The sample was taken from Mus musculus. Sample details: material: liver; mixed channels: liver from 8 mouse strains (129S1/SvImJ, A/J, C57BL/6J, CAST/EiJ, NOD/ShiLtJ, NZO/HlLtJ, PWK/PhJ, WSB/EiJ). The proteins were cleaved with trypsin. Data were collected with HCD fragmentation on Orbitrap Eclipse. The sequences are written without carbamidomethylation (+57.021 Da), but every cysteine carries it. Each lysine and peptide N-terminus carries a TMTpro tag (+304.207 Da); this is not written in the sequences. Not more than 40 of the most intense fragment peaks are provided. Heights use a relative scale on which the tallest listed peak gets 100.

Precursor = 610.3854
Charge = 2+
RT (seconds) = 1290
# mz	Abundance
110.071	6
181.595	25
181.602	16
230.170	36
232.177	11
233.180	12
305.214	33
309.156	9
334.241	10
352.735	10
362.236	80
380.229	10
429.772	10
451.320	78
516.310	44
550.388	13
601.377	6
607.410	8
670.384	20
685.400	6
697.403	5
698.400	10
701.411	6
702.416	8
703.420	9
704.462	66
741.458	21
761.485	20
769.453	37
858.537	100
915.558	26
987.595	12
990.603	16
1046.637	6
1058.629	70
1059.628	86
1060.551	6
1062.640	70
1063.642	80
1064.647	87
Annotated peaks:
| m/z | ion |
|---|---|
| 451.32 | y1 |
| 550.39 | y2 |
| 607.41 | y3 |
| 704.46 | y4 |
| 352.74 | y4^2+ |
| 761.49 | y5 |
| 858.54 | y6 |
| 429.77 | y6^2+ |
| 362.24 | b1 |
| 516.31 | b3 |
| 670.38 | b5 |
| 769.45 | b6 |
| 334.24 | a1 |
| 741.46 | a6 |
| 601.38 | precursor-H2O^2+ |
| 309.16 | internal-PGPG |
| 305.21 | intact tag |
Leading candidate: GPGPGVK
Assignment confidence: 99%
PTMs: only the fixed ones | Elemental formula: C43[13C]14H96N10[15N]4O14 | Monoisotopic mass: 1218.7582 Da | Explained intensity: 48% | Backbone bonds with an ion: 6 of 6 | Protein: Beta-galactoside alpha-2,6-sialyltransferase 1 (St6gal1, Q64685) | Location: 125-131 | Taxon: Mus musculus